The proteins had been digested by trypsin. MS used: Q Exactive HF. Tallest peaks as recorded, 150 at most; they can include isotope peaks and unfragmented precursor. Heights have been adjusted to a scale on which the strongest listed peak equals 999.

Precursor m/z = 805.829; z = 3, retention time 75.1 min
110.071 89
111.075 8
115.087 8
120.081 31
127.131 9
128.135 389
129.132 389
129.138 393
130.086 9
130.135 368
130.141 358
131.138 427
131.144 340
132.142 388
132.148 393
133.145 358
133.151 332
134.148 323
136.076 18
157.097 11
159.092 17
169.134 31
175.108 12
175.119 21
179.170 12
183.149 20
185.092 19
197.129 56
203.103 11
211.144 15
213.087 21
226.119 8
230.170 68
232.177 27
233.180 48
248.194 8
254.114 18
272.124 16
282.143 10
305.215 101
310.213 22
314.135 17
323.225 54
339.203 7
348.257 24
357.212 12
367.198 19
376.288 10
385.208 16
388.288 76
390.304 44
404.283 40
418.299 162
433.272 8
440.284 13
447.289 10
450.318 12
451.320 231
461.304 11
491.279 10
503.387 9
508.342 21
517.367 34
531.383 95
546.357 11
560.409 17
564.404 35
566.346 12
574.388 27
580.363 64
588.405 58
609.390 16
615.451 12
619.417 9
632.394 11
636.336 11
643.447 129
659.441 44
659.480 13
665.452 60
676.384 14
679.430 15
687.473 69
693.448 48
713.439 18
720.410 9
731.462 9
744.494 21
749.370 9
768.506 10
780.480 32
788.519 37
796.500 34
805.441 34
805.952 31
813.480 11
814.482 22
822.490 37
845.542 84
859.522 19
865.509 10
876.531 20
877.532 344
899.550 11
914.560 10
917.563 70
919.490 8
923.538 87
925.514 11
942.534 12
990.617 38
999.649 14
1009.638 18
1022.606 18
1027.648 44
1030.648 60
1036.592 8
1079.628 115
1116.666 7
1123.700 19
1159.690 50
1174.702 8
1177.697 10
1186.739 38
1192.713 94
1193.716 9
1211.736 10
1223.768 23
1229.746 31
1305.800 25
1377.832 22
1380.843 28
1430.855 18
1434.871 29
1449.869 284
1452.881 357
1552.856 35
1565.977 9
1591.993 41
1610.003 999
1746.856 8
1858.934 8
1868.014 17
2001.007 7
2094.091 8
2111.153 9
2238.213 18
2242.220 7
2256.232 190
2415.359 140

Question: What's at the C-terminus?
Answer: It is lysine (K).

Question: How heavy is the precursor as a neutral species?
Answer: Evaluating 3 × (m/z − 1.00728) gives 2414.465 Da.

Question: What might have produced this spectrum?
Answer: TTPLK(tmtpro)PSSLPVIPDTIK(tmtpro)
Confidence: high

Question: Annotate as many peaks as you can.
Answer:
451.320	y1
564.404	y2
665.452	y3
780.480	y4
877.532	y5
990.617	y6
1186.739	y8
203.103	b2
845.542	b5
1116.666	b8
1229.746	b9
713.439	b11^2+
859.522	y5-18
185.092	b2-18
282.143	b3-18
1211.736	b9-18
175.108	a2
305.215	cleaved tag
127.131	reporter
128.135	reporter
129.132	reporter
129.138	reporter
130.135	reporter
130.141	reporter
131.138	reporter
131.144	reporter
132.142	reporter
132.148	reporter
133.145	reporter
133.151	reporter
134.148	reporter

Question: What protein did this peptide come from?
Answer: E3 ubiquitin-protein ligase HUWE1 (Huwe1, P51593), residues 2003 to 2019; the same sequence is also encoded elsewhere (other genes: 1).

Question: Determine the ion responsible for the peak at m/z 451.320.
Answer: The ion at m/z 451.320 is y1, corresponding to the last residue (K), charge 1+.

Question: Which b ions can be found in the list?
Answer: b2, b5, b8, b9 and b11.

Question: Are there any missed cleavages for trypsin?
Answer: There are none.